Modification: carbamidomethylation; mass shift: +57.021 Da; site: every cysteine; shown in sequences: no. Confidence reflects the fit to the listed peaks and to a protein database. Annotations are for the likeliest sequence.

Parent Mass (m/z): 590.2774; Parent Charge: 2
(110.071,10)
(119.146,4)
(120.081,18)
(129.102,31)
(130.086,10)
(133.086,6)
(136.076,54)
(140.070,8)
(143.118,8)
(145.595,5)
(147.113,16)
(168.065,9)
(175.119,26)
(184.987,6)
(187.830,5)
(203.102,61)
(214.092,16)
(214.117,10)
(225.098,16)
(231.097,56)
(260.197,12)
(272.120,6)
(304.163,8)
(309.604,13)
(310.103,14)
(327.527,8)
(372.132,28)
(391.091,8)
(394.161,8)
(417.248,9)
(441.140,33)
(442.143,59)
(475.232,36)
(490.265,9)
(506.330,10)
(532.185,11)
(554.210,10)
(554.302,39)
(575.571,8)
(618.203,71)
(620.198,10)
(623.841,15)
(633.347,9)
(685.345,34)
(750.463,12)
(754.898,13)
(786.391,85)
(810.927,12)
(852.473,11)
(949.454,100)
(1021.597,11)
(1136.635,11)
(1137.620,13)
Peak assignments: 175.119 y1+, 304.163 y2+, 417.248 y3+, 554.302 y4+, 685.345 y5+, 786.391 y6+, 949.454 y7+, 475.232 y7++, 231.097 b2+, 394.161 b3+, 203.102 a2+, 110.071 immonium H, 136.076 immonium Y
Best candidate: TEYTMHIER (prob. 99%)
Formula: C50H78N14O17S
Calculated mass: 1178.5390 Da
Organism: Homo sapiens
Measured neutral mass: 1178.540 Da

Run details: Sample: Homo sapiens. Dissociation method: HCD.